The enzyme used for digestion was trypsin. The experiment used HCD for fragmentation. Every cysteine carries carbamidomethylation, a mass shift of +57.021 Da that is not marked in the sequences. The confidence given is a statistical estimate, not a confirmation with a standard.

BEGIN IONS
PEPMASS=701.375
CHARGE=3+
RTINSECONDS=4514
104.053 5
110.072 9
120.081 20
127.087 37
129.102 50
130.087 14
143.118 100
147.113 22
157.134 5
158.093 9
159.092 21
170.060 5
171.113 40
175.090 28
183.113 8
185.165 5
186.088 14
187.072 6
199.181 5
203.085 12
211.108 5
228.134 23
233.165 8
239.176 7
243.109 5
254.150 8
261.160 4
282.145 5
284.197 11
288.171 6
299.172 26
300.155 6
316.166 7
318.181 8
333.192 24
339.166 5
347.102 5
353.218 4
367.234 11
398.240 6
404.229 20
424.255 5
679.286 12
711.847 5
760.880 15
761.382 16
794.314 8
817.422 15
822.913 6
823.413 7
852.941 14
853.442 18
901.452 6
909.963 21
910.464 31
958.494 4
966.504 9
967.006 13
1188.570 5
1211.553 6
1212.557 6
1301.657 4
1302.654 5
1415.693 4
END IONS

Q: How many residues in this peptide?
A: Residues: 18.

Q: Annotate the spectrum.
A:
m/z 147.11: y1
m/z 333.19: y2
m/z 404.23: y3
m/z 679.29: y5
m/z 794.31: y6
m/z 760.88: y12²⁺
m/z 817.42: y13²⁺
m/z 852.94: y14²⁺
m/z 909.96: y15²⁺
m/z 966.50: y16²⁺
m/z 171.11: b2
m/z 284.20: b3
m/z 398.24: b4
m/z 129.10: y1-H2O
m/z 130.09: y1-NH3
m/z 316.17: y2-NH3
m/z 901.45: y15-NH3²⁺
m/z 143.12: a2
m/z 158.09: internal NA-CO
m/z 186.09: internal NA
m/z 187.07: internal DA
m/z 228.13: internal LN
m/z 299.17: internal LNA
m/z 347.10: internal CDA
m/z 159.09: imm. W
m/z 761.38: y12²⁺ isotope
m/z 853.44: y14²⁺ isotope
m/z 910.46: y15²⁺ isotope
m/z 967.01: y16²⁺ isotope

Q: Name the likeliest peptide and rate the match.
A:
* GLLNAIVIRETKDCDAWK | high